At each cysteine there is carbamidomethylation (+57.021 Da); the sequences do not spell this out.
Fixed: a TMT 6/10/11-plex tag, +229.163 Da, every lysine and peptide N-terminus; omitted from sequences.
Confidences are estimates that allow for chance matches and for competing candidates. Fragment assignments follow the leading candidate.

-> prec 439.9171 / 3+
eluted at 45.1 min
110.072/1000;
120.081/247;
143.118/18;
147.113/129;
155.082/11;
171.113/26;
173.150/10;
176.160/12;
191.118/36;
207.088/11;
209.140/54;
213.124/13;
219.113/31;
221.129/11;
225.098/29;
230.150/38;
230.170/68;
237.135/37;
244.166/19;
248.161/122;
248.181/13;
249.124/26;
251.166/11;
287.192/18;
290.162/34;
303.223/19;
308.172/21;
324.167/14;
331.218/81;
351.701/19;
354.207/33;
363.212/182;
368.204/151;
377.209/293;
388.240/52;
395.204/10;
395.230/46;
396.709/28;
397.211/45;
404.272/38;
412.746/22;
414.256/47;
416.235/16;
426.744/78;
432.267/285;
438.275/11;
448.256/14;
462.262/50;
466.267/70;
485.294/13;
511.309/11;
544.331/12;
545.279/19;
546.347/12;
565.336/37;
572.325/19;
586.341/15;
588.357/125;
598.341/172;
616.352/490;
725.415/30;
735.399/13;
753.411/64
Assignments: y3 at 432.27 | y5 at 616.35 | b1 at 287.19 | b4^2 at 351.70 | b8^2 at 572.33 | y3-18 at 414.26 | y5-18 at 598.34 | whole tag at 230.17
Peptide: GRVCPSRTR
Confidence in the match: 80%
Precursor neutral mass: 1316.729 Da

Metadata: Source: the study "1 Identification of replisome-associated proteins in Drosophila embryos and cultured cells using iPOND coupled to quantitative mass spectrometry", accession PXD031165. The material is from Drosophila melanogaster. Conditions of this sample: extract: iPOND streptavidin pull-down of EdU-labelled nascent chromatin; multiplexed conditions: EdU pulse and thymidine chase replicates. The peptides come from proteins digested with trypsin. The data were collected using HCD fragmentation.